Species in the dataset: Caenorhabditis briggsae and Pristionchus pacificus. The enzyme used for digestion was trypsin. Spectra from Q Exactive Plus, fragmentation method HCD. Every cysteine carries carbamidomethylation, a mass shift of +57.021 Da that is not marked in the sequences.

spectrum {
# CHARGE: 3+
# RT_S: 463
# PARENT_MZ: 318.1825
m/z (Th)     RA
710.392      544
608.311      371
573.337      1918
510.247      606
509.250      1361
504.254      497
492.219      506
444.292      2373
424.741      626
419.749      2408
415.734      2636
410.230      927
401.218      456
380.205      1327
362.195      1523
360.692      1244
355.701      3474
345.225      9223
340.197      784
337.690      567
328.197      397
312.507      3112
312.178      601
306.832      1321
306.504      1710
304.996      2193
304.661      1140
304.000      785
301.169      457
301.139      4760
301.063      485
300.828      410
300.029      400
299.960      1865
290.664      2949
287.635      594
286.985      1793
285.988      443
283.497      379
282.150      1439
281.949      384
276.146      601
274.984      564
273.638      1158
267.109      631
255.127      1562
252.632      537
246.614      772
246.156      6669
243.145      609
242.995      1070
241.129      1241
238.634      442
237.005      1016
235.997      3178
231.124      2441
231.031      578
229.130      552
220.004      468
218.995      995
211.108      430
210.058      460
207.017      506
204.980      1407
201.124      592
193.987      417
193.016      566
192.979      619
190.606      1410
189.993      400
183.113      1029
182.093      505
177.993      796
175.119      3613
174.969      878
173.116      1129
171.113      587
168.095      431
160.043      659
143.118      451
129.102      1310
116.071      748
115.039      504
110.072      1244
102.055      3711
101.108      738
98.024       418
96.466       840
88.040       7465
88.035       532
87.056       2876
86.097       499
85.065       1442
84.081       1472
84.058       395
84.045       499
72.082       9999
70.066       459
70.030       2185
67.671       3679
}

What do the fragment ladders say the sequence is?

The 3+ precursor ion, m/z 318.1825, has neutral mass 951.526 Da.

y fragments, read from the C-terminus, starting with one water and one proton (19.018):
y1 175.119: +156.101 = R
y2 246.156: +71.037 = A
y3 345.225: +99.069 = V
y4 444.292: +99.067 = V
y5 573.337: +129.045 = E
y6 710.392: +137.055 = H
Whole peptide (MH+) minus the last y ion: 242.14 = perhaps E + L/I, or K + N (order unknown)

Starting from a proton (1.007), the b series reads from the N-terminus:
b2 243.145: +242.138 = perhaps E + L/I, or K + N (order unknown)
b3 380.205: +137.060 = H
b4 509.250: +129.045 = E
b5 608.311: +99.061 = V
Subtract the last b ion from the whole peptide (MH+, less water): 326.21 = a gap (residues unknown)

Sequence with mass gaps: (242.138 Da)HEVVAR.

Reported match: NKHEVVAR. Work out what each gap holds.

The gap of 242.138 is NK, calculated 242.138.
Peptide mass: 951.525 Da (calculated).

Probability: 99%
Assignments:
immonium V: 72.08
immonium E-18: 84.05
immonium K-17: 84.08
a1: 87.06
immonium K: 101.11
immonium E: 102.06
immonium H: 110.07
internal VA-28: 143.12
internal VA: 171.11
y3(2+): 173.12
y1: 175.12
b3-17(2+): 182.09
b3(2+): 190.61
y2-17: 229.13
b2: 243.15
y2: 246.16
b4-17(2+): 246.61
b4(2+): 255.13
internal HE: 267.11
b5(2+): 304.66
precursor-18(3+): 312.18
precursor-17(3+): 312.51
y3-17: 328.20
y3: 345.23
y6(2+): 355.70
b3-18: 362.20
b3: 380.21
y7(2+): 419.75
y4: 444.29
b4-17: 492.22
b4: 509.25
y5: 573.34
b5: 608.31
y6: 710.39